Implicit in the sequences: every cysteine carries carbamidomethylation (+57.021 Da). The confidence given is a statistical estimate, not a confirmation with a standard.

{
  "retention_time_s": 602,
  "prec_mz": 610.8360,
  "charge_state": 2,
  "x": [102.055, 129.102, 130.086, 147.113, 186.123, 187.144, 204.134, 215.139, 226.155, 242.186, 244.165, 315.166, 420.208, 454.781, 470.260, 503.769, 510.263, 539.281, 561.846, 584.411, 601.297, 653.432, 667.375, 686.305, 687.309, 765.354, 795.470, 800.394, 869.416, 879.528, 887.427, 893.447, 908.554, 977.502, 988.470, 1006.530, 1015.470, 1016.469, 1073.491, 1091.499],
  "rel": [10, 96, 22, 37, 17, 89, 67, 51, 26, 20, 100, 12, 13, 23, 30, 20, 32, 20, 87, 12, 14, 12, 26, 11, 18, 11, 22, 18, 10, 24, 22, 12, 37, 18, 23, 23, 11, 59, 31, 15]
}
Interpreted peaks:
| m/z | ion |
|---|---|
| 244.165 | y2 |
| 129.102 | y1-H2O |
| 187.144 | a2 |
| 561.846 | p-H3PO4++ |
| 215.139 | b2 |
| 147.113 | y1 |
| 908.554 | y8-H3PO4 |
| 470.260 | y4 |
| 226.155 | y2-H2O |
| 667.375 | y6-H3PO4 |
| 879.528 | b8-H3PO4 |
| 454.781 | y8-H3PO4++ |
| 1006.530 | y8 |
| 130.086 | y1-NH3 |
| 795.470 | y7-H3PO4 |
| 503.769 | y8++ |
| 242.186 | int LK |
| 539.281 | y5-H3PO4 |
| 977.502 | b8 |
| 653.432 | b6-H3PO4 |
| 893.447 | y7 |
| 584.411 | b5 |
| 765.354 | y6 |
| 102.055 | immonium E |
Plausible peptides:
1. TILKKS(ph)PEPK	high, 99%
Modifications: phosphorylation on S6 | Precursor error: -0.2 ppm | Backbone bonds with an ion: 7 of 9 | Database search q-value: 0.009 | Protein: Unconventional myosin-XVIIIb (MYO18B, Q8IUG5) | Location: 2490-2499 | Order not shown by the fragments: T1-I2, P7-E8

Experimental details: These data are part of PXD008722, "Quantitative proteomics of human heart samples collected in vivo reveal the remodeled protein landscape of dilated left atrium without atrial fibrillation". Taxon: Homo sapiens. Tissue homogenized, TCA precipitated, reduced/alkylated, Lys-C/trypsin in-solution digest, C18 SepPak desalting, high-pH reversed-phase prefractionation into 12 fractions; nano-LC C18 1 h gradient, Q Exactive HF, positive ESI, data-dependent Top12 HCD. Protease used: trypsin. The experiment used HCD for fragmentation.